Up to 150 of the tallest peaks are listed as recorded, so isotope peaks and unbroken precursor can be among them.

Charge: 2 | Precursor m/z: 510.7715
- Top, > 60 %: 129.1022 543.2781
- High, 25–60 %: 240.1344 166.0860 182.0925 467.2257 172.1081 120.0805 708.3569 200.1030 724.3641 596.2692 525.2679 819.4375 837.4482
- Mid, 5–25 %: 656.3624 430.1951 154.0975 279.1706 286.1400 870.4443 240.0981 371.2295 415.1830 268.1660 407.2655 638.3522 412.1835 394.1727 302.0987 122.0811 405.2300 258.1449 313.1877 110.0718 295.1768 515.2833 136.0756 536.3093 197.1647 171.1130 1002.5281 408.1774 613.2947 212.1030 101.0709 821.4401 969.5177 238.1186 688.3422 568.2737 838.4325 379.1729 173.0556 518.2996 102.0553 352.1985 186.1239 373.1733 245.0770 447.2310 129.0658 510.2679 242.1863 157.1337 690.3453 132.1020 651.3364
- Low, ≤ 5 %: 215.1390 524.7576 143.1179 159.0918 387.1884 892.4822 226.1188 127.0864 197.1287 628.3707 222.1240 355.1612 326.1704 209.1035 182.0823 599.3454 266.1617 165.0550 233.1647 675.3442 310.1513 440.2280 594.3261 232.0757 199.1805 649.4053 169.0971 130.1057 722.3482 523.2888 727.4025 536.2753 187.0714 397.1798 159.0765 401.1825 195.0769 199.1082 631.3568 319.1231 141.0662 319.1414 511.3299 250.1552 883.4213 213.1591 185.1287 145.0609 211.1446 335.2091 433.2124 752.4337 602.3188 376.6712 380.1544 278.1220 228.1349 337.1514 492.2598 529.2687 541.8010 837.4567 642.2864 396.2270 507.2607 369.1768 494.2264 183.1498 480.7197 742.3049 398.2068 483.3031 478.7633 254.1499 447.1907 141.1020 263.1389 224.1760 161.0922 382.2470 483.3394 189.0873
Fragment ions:
166.0860  y1
182.0925  b2-18
467.2257  b5-18
172.1081  a2
120.0805  immonium F
708.3569  y6
200.1030  b2
724.3641  b7-18
596.2692  b6-18
837.4482  b8-18
430.1951  int. GDEK
279.1706  y2
286.1400  int. IGD
371.2295  int. EKL
415.1830  int. IGDE
407.2655  y3
302.0987  int. GDE
313.1877  b3
295.1768  b3-18
536.3093  y4
101.0709  a1
821.4401  y7
838.4325  b8-17
518.2996  y4-18
102.0553  immonium E
352.1985  b4-18
373.1733  int. DEK
690.3453  y6-18
651.3364  y5
892.4822  y8
355.1612  int. DEK-18
326.1704  y5^2
Possible sequences:
#1 QAIGDEKLF (prob. 99%)
PTMs: none; Mass error: -0.3 ppm; Share of listed intensity explained: 40%; Order not fixed by the main ion series: none

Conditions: Sampled organism(s): Caenorhabditis elegans. Conditions of this sample: strain: syp-4::ha(ie29); gfp::cosa-1(meIs8); genotype: HA-tagged SYP-4, GFP-tagged COSA-1; material: meiotic nuclei from germline; time: young adult (48 hours after L1); medium: peptone-enriched nematode growth medium with E. coli OP50; treatment: bait: anti-HA antibody (SYP-4::HA); extract: anti-HA immunoprecipitation, in-gel digestion. The protease used was chymotrypsin.